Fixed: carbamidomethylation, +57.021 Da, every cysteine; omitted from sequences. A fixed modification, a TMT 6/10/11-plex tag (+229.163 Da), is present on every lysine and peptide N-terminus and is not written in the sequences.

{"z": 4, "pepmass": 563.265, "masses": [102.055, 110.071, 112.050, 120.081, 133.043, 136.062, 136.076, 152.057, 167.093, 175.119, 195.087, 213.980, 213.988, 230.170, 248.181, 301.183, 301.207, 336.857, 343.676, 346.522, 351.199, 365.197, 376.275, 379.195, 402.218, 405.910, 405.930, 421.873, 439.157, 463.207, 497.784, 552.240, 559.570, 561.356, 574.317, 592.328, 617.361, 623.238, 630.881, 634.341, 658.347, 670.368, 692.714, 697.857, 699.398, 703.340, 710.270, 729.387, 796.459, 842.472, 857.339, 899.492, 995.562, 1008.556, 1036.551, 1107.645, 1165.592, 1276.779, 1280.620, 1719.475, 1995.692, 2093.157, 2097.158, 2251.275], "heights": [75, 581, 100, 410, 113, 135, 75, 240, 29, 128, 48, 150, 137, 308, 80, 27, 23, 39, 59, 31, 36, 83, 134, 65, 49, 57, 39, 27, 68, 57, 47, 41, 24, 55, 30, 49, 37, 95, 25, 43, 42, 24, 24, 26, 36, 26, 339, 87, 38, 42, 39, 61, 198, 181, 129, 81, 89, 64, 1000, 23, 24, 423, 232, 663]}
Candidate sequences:
* FQSHLGHEDLFSCCQR | 99%
Mods: only the fixed ones
Molecular formula: C93[13C]4H145N28[15N]O29S2
Intensity explained: 52%
Fragment matches: 102.055 [imm(E)]; 110.071 [imm(H)]; 120.081 [imm(F)]; 133.043 [imm(C(cam))]; 167.093 [internal GH-CO]; 175.119 [y1]; 195.087 [internal GH]; 230.170 [intact tag]; 365.197 [b4²⁺]; 439.157 [internal GHED]; 463.207 [y3]; 574.317 [b3-H2O]; 592.328 [b3]; 623.238 [y4]; 710.270 [y5]; 729.387 [b4]; 842.472 [b5]; 857.339 [y6]; 899.492 [b6]; 1008.556 [a7]; 1036.551 [b7]; 1165.592 [b8]; 1280.620 [b9]

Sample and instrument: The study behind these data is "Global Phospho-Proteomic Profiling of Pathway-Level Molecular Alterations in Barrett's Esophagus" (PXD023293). The sample analysed here came from Homo sapiens. The digest was prepared with trypsin. Acquisition was done on Q Exactive HF-X. The software merged each recognised isotope cluster into one peak at charge 1.